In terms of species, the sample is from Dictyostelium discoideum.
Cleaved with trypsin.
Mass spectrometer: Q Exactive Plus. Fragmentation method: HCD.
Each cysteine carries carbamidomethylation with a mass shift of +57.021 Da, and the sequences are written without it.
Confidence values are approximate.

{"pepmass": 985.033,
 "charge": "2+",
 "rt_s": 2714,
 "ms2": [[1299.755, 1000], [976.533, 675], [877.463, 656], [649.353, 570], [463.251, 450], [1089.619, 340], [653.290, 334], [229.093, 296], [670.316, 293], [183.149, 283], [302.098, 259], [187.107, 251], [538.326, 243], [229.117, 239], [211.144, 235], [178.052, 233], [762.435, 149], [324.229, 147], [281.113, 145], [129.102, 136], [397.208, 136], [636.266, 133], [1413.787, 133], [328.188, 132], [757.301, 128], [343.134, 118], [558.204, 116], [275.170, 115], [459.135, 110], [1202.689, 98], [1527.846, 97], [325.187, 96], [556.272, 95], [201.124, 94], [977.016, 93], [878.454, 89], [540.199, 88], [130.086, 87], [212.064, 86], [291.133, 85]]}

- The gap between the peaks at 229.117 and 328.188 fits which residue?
  gap=99.071; residue=valine (V); residue mass=99.068

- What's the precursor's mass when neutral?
  1968.051 Da, calculated as (m/z − 1.00728) × 2.

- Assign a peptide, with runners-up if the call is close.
  IDVNNNPIIVDISVSTQK
ID confidence: 99%

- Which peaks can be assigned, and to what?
  y12 = 1299.755, y9 = 976.533, y8 = 877.463, y6 = 649.353, y4 = 463.251, y10 = 1089.619, b6-NH3 = 653.290, int. NN = 229.093, b6 = 670.316, int. PI-CO = 183.149, int. SV = 187.107, int. PIIVD = 538.326, b2 = 229.117, int. PI = 211.144, y7 = 762.435, int. PII = 324.229, y1-H2O = 129.102, y13 = 1413.787, b3 = 328.188, int. NNN = 343.134, y2 = 275.170, y11 = 1202.689, y14 = 1527.846, int. NPI = 325.187, b5 = 556.272, a2 = 201.124, y1-NH3 = 130.086

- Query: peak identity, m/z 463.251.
  mz=463.251; ion=y4; description=the last 4 residues (STQK), charge 1+